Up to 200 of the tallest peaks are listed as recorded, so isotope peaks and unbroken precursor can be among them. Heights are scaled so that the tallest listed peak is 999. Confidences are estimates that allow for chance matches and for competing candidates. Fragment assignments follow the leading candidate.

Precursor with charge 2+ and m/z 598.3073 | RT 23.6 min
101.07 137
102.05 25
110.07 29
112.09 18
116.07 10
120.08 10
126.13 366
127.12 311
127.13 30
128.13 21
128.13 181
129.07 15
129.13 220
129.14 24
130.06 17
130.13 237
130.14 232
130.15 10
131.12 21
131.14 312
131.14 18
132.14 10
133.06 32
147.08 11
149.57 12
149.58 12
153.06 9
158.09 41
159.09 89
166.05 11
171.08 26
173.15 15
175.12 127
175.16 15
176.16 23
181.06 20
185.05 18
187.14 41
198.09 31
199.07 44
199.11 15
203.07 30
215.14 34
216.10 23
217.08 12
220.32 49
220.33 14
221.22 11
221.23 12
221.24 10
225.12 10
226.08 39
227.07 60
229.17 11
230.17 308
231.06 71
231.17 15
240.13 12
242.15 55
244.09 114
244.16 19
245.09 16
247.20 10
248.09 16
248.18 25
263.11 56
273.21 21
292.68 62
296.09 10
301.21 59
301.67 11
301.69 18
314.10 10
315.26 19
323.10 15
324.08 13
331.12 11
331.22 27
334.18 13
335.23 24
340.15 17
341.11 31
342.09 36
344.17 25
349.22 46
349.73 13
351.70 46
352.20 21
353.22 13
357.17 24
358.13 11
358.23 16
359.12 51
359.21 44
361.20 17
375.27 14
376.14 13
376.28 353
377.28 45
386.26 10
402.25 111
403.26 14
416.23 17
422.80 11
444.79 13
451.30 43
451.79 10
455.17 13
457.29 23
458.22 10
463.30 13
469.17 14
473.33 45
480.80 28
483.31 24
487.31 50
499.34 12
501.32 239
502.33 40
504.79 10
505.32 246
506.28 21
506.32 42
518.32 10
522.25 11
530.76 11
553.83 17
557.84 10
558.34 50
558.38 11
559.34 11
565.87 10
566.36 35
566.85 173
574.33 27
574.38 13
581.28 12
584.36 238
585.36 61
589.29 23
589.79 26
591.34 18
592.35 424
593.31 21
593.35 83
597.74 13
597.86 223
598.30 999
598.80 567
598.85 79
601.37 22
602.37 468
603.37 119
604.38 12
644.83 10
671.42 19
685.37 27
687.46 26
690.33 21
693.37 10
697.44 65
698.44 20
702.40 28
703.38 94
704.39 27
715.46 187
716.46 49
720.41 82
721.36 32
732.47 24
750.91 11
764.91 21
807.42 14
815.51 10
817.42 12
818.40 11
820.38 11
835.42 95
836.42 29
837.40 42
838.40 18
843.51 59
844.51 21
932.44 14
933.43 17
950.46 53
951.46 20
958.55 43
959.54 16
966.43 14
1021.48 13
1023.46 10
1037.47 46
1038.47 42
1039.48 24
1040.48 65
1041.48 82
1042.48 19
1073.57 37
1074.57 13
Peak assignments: 175.12 y1 +R, 361.20 y2 +W, 690.33 y5 +SQN, 837.40 y6 +F, 359.21 b1 +(tmt)-E, 506.28 b2 +F, 593.31 b3 +S, 721.36 b4 +Q, 835.42 b5 +N, 1021.48 b6 +W, 158.09 y1-NH3, 344.17 y2-NH3, 458.22 y3-NH3, 331.22 a1, 693.37 a4, 807.42 a5, 589.29 prec-H2O 2+, 589.79 prec-NH3 2+, 598.30 prec 2+, 101.07 immonium Q, 102.05 immonium E, 112.09 immonium R-NH3, 120.08 immonium F, 159.09 immonium W, 230.17 whole tag, 126.13 tag reporter, 127.12 tag reporter, 127.13 tag reporter, 128.13 tag reporter, 128.13 tag reporter, 129.13 tag reporter, 129.14 tag reporter, 130.13 tag reporter, 130.14 tag reporter, 130.15 tag reporter, 131.14 tag reporter, 131.14 tag reporter, 132.14 tag reporter iso1, 231.17 whole tag iso1, 598.80 prec 2+ iso1, 836.42 b5 iso1, 838.40 y6 iso1
Possible peptides:
1) (tmt)-EFSQNWR [90%]
Elemental formula: C51[13C]4H79N14[15N]O15 | Share of listed intensity explained: 42% | Species: Oceanidesulfovibrio marinus | Observed mass: 1194.600 Da | Residues the ladder does not order: none
Probable second peptide in the scan: (tmt)-ATVTLQDDQSEK(tmt) (3+, m/z 598.33): 376.28 y1, 402.25 b2, 501.32 b3, 505.32 y2, 592.35 y3, 602.37 b4, 715.46 b5, 720.41 y4, 843.51 b6, 950.46 y6, 1073.57 b8

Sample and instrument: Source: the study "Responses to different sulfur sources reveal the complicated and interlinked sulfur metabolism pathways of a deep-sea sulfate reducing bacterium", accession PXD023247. This sample is of Oceanidesulfovibrio marinus origin. Recorded for this sample: run type: fraction series; strain: CS1; material: cells. The sample was digested using trypsin. The instrument in this experiment was Q Exactive Plus; ions were fragmented by HCD.